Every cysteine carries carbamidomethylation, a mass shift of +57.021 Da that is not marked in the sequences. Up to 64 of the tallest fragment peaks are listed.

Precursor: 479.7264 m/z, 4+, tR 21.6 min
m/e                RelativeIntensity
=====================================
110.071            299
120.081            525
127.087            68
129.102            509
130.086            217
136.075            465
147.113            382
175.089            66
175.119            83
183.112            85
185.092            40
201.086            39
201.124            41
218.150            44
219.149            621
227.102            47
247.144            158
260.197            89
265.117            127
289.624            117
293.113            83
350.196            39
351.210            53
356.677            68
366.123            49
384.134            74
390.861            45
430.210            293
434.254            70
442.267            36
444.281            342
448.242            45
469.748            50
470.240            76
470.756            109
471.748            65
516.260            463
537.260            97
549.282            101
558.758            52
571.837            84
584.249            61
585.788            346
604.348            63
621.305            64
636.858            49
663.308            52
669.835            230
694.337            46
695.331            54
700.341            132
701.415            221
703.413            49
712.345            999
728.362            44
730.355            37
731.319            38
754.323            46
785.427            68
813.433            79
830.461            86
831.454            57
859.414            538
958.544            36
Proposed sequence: HMDPPPAPMQDRSPSPR
Confidence in the match: firm, 99%
Also possible: none close
Calculated mass: 1914.8829 Da | Error: -3.3 ppm | Protein's organism: Mus musculus | Stretches of unproven order: H1-D3, Q10-D11, R12-P16
Fragment ions:
y1	175.119
y6++	350.196
y8++	471.748
y9++	537.260
y10++	585.788
y10+++	390.861
y11++	621.305
y12++	669.835
b3	384.134
b5++	289.624
b3-H2O	366.123
immonium H	110.071

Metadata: The study covers Homo sapiens and Mus musculus. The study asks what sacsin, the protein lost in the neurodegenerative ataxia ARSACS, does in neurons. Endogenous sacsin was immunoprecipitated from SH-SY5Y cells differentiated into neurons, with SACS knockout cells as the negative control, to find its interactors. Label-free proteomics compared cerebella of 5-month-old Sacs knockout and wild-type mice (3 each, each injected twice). Conditions of this sample: strain: C57BL/6; material: cerebellum; genotype: Sacs knockout; extract: whole tissue lysate (8 M urea); method: Orbitrap Exploris 480. Digestion was done with trypsin. Precursor fragmentation: HCD.